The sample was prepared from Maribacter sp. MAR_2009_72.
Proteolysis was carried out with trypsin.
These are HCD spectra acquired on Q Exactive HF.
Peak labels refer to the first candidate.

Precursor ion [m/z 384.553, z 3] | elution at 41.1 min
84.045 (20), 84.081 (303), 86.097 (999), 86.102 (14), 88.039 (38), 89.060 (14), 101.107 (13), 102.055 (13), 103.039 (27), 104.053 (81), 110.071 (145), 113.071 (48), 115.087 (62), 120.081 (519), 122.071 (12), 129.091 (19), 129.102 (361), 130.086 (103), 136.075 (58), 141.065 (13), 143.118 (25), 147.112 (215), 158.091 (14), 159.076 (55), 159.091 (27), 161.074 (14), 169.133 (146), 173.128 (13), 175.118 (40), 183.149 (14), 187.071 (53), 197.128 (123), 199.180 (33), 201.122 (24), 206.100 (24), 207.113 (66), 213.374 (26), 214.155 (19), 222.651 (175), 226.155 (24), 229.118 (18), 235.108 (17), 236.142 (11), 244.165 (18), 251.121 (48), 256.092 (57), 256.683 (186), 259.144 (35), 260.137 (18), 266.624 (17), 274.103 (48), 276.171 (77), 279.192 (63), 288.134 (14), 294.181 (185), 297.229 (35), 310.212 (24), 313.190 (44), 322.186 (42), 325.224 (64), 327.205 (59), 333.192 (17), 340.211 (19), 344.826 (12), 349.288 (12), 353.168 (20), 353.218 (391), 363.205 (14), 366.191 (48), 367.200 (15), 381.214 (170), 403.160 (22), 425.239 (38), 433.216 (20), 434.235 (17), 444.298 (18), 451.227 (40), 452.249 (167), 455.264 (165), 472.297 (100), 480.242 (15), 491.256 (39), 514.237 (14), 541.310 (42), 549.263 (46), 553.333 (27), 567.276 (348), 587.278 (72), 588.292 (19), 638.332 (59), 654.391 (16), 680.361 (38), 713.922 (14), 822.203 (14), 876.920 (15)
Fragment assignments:
* 86.097 = immonium L/I
* 120.081 = immonium F
* 129.102 = y1-18
* 567.276 = y5
* 84.081 = immonium K-17
* 147.112 = y1
* 294.181 = y2
* 381.214 = y3
* 452.249 = y4
* 455.264 = b4-17
* 169.133 = PV-28 internal
* 197.128 = PV internal
* 130.086 = y1-17
* 472.297 = b4
* 276.171 = b2
* 207.113 = SF-28 internal
* 325.224 = KPV internal
* 256.092 = DAS-18 internal
* 159.076 = AS internal
* 187.071 = DA internal
* 274.103 = DAS internal
* 549.263 = y5-18
* 88.039 = immonium D
* 425.239 = PVID internal
* 680.361 = y6
* 259.144 = b2-17
* 201.122 = ID-28 internal
* 226.155 = KP internal
* 310.212 = PVI internal
* 229.118 = ID internal
* 444.298 = a4
* 235.108 = SF internal
* 434.235 = y4-18
* 363.205 = y3-18
* 101.107 = immonium K
* 141.065 = AS-18 internal
Likeliest peptide: FKPVIDASFK
Confidence: firm, 99%
Molecular formula: C56H86N12O14
Explained intensity: 66%
Order taken from the database: F1-K2, P3-V4